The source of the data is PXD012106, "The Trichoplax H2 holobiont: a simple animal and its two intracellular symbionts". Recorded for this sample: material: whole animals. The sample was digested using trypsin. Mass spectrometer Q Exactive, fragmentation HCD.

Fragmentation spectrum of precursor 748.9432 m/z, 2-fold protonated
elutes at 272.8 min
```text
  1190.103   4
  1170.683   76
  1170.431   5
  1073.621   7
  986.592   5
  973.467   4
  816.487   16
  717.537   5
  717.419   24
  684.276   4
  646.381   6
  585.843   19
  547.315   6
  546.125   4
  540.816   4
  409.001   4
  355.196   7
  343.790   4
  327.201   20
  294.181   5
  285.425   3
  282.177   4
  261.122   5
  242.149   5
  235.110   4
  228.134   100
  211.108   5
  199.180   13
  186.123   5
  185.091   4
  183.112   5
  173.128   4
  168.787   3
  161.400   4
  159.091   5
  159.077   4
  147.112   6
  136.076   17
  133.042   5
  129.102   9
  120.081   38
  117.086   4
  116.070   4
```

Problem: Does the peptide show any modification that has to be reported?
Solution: None to report.

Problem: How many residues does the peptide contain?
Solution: Peptide length = 15 residues.

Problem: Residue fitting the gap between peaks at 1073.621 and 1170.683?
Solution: The difference is 97.062, which corresponds to proline (P), residue mass 97.053.

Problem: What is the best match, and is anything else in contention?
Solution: LNVPSGLVAVTSAIR, probability 0.99

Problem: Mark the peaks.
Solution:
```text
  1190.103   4 [unknown]
  1170.683   76 [y12]
  1170.431   5 [unknown]
  1073.621   7 [y11]
  986.592   5 [y10]
  973.467   4 [unknown]
  816.487   16 [y8]
  717.537   5 [unknown]
  717.419   24 [y7]
  684.276   4 [unknown]
  646.381   6 [y6]
  585.843   19 [y12 2+]
  547.315   6 [y5]
  546.125   4 [unknown]
  540.816   4 [unknown]
  409.001   4 [unknown]
  355.196   7 [int. PSGL]
  343.790   4 [unknown]
  327.201   20 [b3]
  294.181   5 [unknown]
  285.425   3 [unknown]
  282.177   4 [unknown]
  261.122   5 [unknown]
  242.149   5 [unknown]
  235.110   4 [unknown]
  228.134   100 [b2]
  211.108   5 [b2-NH3]
  199.180   13 [unknown]
  186.123   5 [unknown]
  185.091   4 [int. PS]
  183.112   5 [unknown]
  173.128   4 [unknown]
  168.787   3 [unknown]
  161.400   4 [unknown]
  159.091   5 [unknown]
  159.077   4 [unknown]
  147.112   6 [unknown]
  136.076   17 [unknown]
  133.042   5 [unknown]
  129.102   9 [unknown]
  120.081   38 [unknown]
  117.086   4 [unknown]
  116.070   4 [unknown]
```